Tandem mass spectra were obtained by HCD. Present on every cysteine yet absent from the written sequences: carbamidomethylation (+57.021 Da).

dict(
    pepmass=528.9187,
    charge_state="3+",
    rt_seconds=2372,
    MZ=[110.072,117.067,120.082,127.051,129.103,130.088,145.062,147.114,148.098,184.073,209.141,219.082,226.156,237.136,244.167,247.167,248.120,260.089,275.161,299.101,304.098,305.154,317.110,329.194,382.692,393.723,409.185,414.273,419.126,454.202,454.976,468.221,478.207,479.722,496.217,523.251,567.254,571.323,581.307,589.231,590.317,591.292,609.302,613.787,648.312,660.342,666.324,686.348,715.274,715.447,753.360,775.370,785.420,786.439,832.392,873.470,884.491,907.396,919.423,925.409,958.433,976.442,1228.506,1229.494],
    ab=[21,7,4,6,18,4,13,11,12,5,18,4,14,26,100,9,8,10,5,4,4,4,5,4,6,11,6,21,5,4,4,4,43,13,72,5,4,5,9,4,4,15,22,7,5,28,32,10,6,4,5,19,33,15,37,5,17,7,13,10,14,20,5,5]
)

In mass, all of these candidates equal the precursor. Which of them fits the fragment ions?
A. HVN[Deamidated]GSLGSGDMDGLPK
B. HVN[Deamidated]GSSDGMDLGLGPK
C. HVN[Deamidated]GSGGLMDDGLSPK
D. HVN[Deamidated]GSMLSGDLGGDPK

Candidate A. The counts of b and y ions that match are 17 for A, 6 for B, 5 for C and 6 for D.

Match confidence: confident
Annotated peaks: immonium H = 110.072; int. GS-CO = 117.067; int. GS-H2O = 127.051; y1-H2O+ = 129.103; y1-NH3+ = 130.088; int. GS = 145.062; y1+ = 147.114; a2+ = 209.141; y2-H2O+ = 226.156; b2+ = 237.136; y2+ = 244.167; int. N[Deamidated]GS = 260.089; int. GDM = 304.098; b6++ = 305.154; int. GSGD = 317.110; b4+ = 409.185; y4+ = 414.273; int. GDMD = 419.126; b10-H2O++ = 454.202; a5+ = 468.221; b5-H2O+ = 478.207; y10-H2O++ = 479.722; b5+ = 496.217; a6+ = 581.307; b6-H2O+ = 591.292; b6+ = 609.302; b7-H2O+ = 648.312; y6+ = 660.342; b7+ = 666.324; b8+ = 753.360; y7+ = 775.370; y8+ = 832.392; b10-H2O+ = 907.396; y9+ = 919.423; b10+ = 925.409; y10-H2O+ = 958.433; y10+ = 976.442; b13+ = 1228.506